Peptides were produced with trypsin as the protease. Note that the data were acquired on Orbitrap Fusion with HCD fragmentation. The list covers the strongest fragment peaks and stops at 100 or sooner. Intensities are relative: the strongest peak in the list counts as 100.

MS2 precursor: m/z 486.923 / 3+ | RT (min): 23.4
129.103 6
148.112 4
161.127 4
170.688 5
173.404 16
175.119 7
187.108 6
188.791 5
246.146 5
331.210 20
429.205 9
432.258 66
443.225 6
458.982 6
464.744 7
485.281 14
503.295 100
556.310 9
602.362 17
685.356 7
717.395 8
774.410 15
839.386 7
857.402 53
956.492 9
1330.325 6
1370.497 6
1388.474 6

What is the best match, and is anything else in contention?
ADKQLEGDVATGVR
Certainty: 0.99

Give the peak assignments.
y5 503.295; y4 432.258; b8 857.402; y3 331.210; y6 602.362; y8 774.410; y5-H2O 485.281; b8²⁺ 429.205; b5 556.310; y7 717.395; b6 685.356; b8-H2O 839.386; y1 175.119; b4 443.225

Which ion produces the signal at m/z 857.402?
At m/z 857.402: b8, corresponding to the first 8 residues (ADKQLEGD), charge 1+.

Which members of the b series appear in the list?
b4, b5, b6 and b8.

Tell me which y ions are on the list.
y1, y3, y4, y5, y6, y7 and y8.